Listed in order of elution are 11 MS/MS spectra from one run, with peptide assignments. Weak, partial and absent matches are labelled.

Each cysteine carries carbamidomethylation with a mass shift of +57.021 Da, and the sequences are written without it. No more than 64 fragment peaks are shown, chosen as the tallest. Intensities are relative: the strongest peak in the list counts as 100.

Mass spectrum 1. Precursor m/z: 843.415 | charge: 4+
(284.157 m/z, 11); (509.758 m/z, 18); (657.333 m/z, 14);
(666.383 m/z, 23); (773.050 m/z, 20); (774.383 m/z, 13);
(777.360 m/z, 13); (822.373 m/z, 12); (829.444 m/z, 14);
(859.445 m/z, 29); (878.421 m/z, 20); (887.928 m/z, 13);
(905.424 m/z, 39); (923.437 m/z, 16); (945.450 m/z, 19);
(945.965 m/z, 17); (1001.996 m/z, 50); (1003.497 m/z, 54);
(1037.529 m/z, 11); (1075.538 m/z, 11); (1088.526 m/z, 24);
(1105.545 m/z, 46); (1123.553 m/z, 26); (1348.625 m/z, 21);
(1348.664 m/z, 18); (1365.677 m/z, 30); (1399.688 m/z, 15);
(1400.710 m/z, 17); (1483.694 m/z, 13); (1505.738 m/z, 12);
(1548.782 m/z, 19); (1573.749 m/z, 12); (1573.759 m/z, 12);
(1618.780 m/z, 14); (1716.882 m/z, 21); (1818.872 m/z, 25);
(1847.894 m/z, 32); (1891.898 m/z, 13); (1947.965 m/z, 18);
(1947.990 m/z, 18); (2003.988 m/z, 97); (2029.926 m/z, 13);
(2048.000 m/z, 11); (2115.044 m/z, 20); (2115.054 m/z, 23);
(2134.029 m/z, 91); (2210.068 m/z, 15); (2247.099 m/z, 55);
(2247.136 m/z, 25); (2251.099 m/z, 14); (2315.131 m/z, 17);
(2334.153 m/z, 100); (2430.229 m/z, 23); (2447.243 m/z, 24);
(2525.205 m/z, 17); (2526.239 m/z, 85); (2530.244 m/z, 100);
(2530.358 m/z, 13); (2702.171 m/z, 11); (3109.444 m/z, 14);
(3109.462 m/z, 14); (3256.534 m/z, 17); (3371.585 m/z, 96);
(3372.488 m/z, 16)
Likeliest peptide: FREAGNFTISLEGTEGLFSN[+0.9840]GQAIYLYDKK isolated at M+1 [45%]
Labelled peaks:
509.758  b9-H2O^2
657.333  y11^2
666.383  y5
774.383  y13^2
829.444  y6
859.445  y15^2
905.424  b8-H2O
923.437  b8
1105.545  b10-H2O
1123.553  b10
1348.664  b12-NH3
1365.677  b12
1400.710  y12
1505.738  b14-H2O
1947.965  y17
2134.029  y19
2247.136  y20
2334.153  y21
2430.229  y22-NH3
2447.243  y22
2530.244  y23-H2O

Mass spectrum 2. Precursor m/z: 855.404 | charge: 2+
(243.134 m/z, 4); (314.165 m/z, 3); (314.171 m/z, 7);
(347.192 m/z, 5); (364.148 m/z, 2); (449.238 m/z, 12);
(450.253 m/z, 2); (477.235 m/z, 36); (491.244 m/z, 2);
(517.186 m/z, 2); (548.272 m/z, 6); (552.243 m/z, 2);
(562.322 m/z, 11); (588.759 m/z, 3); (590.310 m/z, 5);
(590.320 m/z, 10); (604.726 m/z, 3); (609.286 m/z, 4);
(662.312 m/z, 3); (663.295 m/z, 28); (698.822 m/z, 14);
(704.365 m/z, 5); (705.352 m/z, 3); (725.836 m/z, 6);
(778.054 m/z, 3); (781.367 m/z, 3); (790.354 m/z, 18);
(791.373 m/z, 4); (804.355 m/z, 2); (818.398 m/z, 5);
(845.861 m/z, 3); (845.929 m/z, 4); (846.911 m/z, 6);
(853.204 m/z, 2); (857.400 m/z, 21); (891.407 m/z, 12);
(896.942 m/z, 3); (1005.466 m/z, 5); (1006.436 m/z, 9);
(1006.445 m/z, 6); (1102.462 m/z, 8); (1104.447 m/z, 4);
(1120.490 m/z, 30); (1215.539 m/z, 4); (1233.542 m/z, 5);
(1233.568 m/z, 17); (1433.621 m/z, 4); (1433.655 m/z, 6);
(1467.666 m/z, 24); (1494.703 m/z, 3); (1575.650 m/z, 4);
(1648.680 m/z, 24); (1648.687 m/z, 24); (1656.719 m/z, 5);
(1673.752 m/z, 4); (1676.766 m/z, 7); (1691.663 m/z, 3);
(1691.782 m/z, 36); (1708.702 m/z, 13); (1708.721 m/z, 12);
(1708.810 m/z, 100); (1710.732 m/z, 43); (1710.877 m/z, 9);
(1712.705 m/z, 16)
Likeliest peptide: LEAYINNTQN[+0.9840]GGSAEK [75%]; or LEAYINN[+0.9840]TQNGGSAEK [15%]
Positional isomers that this scan does not fully resolve.
Labelled peaks, taking the likeliest candidate:
243.134  b2
314.171  b3
347.192  y3
364.148  EAY internal
449.238  a4
477.235  b4
491.244  y5
548.272  y6
562.322  a5
590.320  b5
663.295  y7
698.822  y13^2
704.365  b6
725.836  y14-NH3^2
790.354  y15-NH3^2
818.398  b7
1006.445  y10
1120.490  y11
1233.568  y12
1467.666  y14

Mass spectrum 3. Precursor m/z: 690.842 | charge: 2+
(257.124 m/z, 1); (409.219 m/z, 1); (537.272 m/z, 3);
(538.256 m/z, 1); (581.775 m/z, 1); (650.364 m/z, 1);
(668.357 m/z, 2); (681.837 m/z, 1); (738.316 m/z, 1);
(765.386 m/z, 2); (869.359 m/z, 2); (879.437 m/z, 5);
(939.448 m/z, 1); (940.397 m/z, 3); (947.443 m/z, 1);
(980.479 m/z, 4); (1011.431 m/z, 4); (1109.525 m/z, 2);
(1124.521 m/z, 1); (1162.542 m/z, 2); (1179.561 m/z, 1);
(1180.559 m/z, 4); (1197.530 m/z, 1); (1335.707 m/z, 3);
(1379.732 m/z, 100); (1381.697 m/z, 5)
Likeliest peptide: SLAQ[+0.9840]TNN[+0.9840]IQAYR [90%]; or SLAQ[+0.9840]TNNIQ[+0.9840]AYR [5%]
Positional isomers that this scan does not fully resolve.
Modifications: deamidation on Q4 and deamidation on N7; Matched intensity: 17%
Labelled peaks, taking the likeliest candidate:
409.219  y3
537.272  y4
581.775  y10-H2O^2
650.364  y5
681.837  precursor-H2O^2
765.386  y6
879.437  y7
980.479  y8
1109.525  y9
1162.542  y10-H2O
1180.559  y10

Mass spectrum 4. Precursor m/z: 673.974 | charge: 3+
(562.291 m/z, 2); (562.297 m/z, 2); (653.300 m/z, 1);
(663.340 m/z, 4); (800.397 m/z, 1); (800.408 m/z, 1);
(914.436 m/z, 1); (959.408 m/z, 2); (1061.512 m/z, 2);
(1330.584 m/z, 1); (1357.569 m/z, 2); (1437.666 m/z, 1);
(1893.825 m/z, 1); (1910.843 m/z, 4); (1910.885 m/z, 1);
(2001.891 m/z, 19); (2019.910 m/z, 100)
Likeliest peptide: HS[-18.0106]YNVFNDFNHTSQATR [30%]; or HSYNVFND[-18.0106]FNHTSQATR [10%]
Positional isomers that this scan does not fully resolve.
Labelled peaks, taking the likeliest candidate:
562.297  y5
663.340  y6
800.397  y7
914.436  y8
959.408  b8
1061.512  y9
1357.569  b11
1437.666  y12
2019.910  precursor

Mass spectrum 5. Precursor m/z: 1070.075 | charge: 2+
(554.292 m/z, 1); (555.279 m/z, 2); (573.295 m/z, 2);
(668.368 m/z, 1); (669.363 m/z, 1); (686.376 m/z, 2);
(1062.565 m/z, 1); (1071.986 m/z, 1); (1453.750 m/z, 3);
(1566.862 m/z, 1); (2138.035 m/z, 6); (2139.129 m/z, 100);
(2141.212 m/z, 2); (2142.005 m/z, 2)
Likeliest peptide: TGQ[+0.9840]LATIPISDQ[+0.9840]GRNPIEVK [25%]; or TGQ[+0.9840]LATIPISDQGRN[+0.9840]PIEVK [15%]; or TGQ[+0.9840]IATIPISDQ[+0.9840]GRNPIEVK [5%]
Labelled peaks, taking the likeliest candidate:
555.279  b6-H2O
573.295  b6
668.368  b7-H2O
686.376  b7
1453.750  y13
1566.862  y14
2139.129  precursor

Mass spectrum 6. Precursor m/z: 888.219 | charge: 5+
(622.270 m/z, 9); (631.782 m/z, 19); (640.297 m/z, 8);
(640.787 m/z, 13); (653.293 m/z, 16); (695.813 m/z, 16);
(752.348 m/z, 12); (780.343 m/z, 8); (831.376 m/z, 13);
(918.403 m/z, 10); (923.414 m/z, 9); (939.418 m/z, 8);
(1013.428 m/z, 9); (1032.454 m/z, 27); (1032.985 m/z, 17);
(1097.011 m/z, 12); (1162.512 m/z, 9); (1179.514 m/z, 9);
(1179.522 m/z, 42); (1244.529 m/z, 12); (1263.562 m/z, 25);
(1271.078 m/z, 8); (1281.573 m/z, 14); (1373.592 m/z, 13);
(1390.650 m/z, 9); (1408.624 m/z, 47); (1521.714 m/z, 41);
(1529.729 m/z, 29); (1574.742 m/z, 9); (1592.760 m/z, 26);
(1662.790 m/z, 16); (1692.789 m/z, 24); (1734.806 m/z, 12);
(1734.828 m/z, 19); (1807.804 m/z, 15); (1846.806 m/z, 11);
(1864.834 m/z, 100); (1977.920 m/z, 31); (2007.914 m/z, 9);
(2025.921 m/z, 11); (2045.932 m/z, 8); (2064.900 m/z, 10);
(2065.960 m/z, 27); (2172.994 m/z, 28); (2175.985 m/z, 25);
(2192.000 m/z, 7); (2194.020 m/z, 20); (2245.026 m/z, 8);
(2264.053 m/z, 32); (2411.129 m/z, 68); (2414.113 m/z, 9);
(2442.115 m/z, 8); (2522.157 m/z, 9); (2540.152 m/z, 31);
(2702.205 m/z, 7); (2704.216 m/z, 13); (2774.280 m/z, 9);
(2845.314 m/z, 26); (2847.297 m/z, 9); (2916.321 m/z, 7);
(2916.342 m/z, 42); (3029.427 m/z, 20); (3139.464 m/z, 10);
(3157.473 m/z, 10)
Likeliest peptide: RPN[+0.9840]GYNQSNFTQIAAAYEFAQSIGDYSTNSPNHHGTPPQR [65%]; or RPNGYNQ[+0.9840]SNFTQIAAAYEFAQSIGDYSTNSPNHHGTPPQR [15%]; or RPNGYN[+0.9840]QSNFTQIAAAYEFAQSIGDYSTNSPNHHGTPPQR [10%]
Positional isomers that this scan does not fully resolve.
Labelled peaks, taking the likeliest candidate:
631.782  b11-H2O^2
640.787  b11^2
695.813  b12-H2O^2
752.348  b13-H2O^2
831.376  b7
918.403  b8
1032.454  b9
1032.985  y19^2
1097.011  y20^2
1162.512  b10-NH3
1179.514  b10
1263.562  b11-NH3
1408.624  b12
1521.714  b13
1529.729  y14
1574.742  b14-H2O
1592.760  b14
1692.789  y15
1734.828  b16
1807.804  y16
1846.806  y17-H2O
1864.834  y17
1977.920  y18
2025.921  y37-H2O^2
2175.985  y20-NH3
2245.026  b20
2264.053  y21
2411.129  y22
2442.115  b22-H2O
2522.157  y23-H2O
2540.152  y23
2774.280  y25
2845.314  y26
2916.321  y27
3029.427  y28
3139.464  y29-H2O
3157.473  y29

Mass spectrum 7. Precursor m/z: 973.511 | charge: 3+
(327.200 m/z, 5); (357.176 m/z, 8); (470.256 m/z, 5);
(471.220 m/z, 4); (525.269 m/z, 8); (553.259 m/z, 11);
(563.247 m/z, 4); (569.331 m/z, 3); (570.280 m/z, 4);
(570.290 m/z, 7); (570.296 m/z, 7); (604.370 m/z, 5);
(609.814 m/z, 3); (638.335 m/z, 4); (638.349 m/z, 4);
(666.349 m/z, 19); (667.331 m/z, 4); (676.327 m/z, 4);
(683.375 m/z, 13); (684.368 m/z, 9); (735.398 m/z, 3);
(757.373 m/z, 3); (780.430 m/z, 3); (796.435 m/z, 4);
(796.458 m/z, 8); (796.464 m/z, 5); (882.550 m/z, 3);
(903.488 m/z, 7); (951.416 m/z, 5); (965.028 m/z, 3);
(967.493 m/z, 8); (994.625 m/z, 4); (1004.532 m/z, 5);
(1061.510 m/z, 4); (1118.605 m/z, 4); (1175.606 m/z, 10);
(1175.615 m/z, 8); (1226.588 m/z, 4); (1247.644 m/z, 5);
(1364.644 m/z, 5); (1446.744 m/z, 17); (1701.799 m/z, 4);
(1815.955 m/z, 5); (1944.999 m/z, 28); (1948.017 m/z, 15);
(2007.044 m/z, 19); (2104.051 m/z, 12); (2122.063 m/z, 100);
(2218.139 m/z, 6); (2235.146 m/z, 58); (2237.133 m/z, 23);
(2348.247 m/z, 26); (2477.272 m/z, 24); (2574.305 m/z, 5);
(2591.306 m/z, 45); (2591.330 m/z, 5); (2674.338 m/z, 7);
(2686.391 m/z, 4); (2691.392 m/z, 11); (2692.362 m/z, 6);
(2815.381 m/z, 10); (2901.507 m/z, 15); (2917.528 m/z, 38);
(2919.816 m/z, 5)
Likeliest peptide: LNVNELIN[+0.9840]GNYLISLDLDNGQKVTEK isolated at M+1 [90%]
Modifications: deamidation on N8; Matched intensity: 56%
Labelled peaks:
327.200  b3
357.176  NEL internal
553.259  b5-NH3
570.290  b5
604.370  y5
666.349  b6-NH3
683.375  b6
780.430  y14^2
796.458  b7
903.488  y8
967.493  precursor-NH3^3
1446.744  y13
2007.044  y18
2104.051  y19-H2O
2122.063  y19
2218.139  y20-NH3
2235.146  y20
2348.247  y21
2477.272  y22
2574.305  y23-NH3
2591.330  y23
2917.528  precursor

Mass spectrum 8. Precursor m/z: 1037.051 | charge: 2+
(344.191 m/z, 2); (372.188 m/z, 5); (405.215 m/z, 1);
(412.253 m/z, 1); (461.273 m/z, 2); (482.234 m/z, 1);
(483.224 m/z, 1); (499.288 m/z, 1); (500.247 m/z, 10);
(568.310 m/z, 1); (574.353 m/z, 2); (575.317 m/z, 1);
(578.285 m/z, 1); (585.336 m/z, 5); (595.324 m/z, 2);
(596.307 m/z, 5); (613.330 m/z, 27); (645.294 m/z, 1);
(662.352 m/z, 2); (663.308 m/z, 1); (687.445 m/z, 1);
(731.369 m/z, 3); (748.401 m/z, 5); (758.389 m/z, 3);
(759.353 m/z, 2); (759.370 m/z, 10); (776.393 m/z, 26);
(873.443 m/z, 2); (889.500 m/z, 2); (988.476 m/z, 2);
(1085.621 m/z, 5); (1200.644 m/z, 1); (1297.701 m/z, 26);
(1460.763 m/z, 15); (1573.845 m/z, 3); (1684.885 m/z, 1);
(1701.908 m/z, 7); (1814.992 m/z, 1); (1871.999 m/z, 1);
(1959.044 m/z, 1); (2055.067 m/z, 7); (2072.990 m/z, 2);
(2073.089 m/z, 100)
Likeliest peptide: NSGIQIYPN[+0.9840]PVSDILNVTK [99%]
Modifications: deamidation on N9; Matched intensity: 92%
Labelled peaks:
344.191  a4
372.188  b4
405.215  QIY internal
412.253  GIQI internal
461.273  y4
482.234  b5-H2O
483.224  b5-NH3
500.247  b5
574.353  y5
585.336  a6
595.324  b6-H2O
596.307  b6-NH3
613.330  b6
687.445  y6
748.401  a7
758.389  b7-H2O
759.370  b7-NH3
776.393  b7
873.443  b8
889.500  y8
988.476  b9
1085.621  y10
1200.644  y11
1297.701  y12
1460.763  y13
1573.845  y14
1684.885  y15-NH3
1701.908  y15
1814.992  y16
1871.999  y17
1959.044  y18
2073.089  precursor

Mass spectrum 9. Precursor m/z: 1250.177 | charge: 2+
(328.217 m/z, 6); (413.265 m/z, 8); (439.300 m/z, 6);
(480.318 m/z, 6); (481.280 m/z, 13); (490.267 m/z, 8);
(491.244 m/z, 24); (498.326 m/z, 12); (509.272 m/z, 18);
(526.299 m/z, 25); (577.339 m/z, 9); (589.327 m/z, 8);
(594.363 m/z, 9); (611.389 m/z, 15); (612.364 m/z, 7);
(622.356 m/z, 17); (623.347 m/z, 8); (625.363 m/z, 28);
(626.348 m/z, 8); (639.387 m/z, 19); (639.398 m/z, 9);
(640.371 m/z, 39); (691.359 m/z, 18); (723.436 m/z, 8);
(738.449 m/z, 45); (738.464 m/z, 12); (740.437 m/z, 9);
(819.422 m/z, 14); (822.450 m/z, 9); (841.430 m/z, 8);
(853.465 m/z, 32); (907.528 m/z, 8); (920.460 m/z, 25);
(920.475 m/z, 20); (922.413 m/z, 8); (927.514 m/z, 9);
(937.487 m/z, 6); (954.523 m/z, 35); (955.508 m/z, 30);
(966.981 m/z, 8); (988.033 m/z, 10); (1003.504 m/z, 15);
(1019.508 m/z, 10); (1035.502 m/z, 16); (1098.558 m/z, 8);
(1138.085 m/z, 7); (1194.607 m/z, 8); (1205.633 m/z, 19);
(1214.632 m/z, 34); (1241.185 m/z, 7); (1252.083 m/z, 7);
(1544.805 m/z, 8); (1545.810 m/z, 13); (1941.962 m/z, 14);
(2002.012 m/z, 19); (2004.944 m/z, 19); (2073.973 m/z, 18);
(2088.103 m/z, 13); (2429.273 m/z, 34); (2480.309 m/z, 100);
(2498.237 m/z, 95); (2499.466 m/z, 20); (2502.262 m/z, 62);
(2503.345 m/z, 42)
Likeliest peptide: LINANIVDTPLETAITQ[+0.9840]TVNGTAK isolated at M+1 [85%]
Modifications: deamidation on Q17; Matched intensity: 25%; Protein: RHS repeat protein (D1632_15390, A0A3M7L862); Taxon: Chryseobacterium nematophagum
Labelled peaks:
490.267  y5
509.272  b5-NH3
526.299  b5
589.327  y6
611.389  a6
622.356  b6-NH3
639.387  b6
738.449  b7
819.422  y8
853.465  b8
920.475  y9
937.487  b9-NH3
954.523  b9
1205.633  y12
1544.805  y15
1545.810  y15+i

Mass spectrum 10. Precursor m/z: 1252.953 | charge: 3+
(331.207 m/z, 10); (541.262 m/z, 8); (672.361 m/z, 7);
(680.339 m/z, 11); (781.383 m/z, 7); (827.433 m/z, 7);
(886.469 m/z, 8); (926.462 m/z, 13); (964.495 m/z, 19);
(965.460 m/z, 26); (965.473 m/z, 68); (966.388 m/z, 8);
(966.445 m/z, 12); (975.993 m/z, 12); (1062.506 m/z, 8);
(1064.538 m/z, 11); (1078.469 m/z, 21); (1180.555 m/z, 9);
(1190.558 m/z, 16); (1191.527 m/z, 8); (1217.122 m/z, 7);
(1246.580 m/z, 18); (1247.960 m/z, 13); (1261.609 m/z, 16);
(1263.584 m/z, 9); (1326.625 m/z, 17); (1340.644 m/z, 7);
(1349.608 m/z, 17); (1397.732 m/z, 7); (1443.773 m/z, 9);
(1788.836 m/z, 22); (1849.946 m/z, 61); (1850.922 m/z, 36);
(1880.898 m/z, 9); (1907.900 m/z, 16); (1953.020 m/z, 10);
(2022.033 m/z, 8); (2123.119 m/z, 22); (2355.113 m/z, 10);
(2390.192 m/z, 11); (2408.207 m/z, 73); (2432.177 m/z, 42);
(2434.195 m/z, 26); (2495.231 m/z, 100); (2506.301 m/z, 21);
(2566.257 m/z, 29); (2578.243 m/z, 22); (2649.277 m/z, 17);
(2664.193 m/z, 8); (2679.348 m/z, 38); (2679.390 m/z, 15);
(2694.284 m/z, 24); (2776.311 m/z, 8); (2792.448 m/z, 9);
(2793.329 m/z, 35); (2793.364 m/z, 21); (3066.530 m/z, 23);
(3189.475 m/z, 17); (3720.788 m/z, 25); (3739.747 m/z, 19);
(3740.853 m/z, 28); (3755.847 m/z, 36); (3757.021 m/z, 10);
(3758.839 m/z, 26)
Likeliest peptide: NGTFEASEQILASPTSTATPVTNLFDVPSTAYN[+0.9840]GVR [60%]
Labelled peaks:
331.207  y3
680.339  y6
781.383  y7
965.473  y9
1064.538  y10
1190.558  b11
1261.609  b12
1326.625  y12
1788.836  b18-NH3
1850.922  y17
2578.243  b25

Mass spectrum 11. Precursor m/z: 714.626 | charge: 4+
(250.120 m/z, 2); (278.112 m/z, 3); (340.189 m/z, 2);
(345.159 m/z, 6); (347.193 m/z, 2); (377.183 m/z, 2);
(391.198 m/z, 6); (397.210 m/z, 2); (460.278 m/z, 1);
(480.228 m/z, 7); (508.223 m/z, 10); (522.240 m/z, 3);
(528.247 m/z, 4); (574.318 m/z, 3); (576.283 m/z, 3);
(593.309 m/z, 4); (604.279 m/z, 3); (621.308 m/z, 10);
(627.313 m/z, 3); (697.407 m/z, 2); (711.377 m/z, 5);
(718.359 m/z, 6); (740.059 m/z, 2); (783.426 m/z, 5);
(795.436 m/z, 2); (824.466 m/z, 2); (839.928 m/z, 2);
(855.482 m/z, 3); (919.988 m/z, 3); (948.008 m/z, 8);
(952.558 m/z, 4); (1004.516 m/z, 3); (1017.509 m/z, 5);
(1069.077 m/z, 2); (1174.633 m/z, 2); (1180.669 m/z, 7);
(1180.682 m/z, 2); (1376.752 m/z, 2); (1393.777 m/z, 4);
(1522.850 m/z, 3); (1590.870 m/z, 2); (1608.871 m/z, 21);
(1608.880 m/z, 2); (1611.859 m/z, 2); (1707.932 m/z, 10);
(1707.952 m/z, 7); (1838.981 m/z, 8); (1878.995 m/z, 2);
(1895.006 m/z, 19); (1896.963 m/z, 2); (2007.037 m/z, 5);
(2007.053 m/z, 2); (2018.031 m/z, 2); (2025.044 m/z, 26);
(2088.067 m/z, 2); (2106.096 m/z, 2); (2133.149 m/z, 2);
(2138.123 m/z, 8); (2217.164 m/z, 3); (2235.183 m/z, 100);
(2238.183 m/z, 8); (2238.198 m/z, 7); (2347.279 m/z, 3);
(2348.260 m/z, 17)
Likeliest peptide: MVNYIPIEGMVSQNVLN[+0.9840]KIHNIQ[+0.9840]AK [95%]
Modifications: deamidation on N17 and deamidation on Q23; Matched intensity: 78%; Protein: Uncharacterized protein (D1631_02835, A0A3M7TBQ4); Taxon: Chryseobacterium nematophagum
Labelled peaks:
250.120  NY-CO internal
278.112  NY internal
340.189  PIE internal
345.159  b3
347.193  y3
377.183  VNY internal
391.198  NYI internal
397.210  PIEG internal
460.278  y4
480.228  a4
508.223  b4
528.247  PIEGM internal
574.318  y5
593.309  a5
604.279  b5-NH3
621.308  b5
627.313  PIEGMV internal
711.377  y6
718.359  b6
783.426  y21^3
824.466  y7
919.988  y16^2
952.558  y8
1004.516  y18-NH3^2
1017.509  b9
1174.633  y21^2
1180.669  y10
1376.752  y12-NH3
1393.777  y12
1590.870  y14-H2O
1608.871  y14
1707.932  y15
1838.981  y16
1878.995  y17-NH3
2007.037  y18-H2O
2025.044  y18
2138.123  y19
2217.164  y20-H2O
2235.183  y20
2348.260  y21

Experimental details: Derived from Chryseobacterium nematophagum. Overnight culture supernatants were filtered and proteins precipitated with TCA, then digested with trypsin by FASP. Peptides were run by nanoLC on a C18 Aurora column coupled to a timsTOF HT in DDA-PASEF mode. Sample conditions: material: culture supernatant (secreted proteins); genotype: wild type; time: overnight culture; extract: TCA precipitation. Protein digestion was performed with trypsin. The spectra were recorded on timsTOF HT.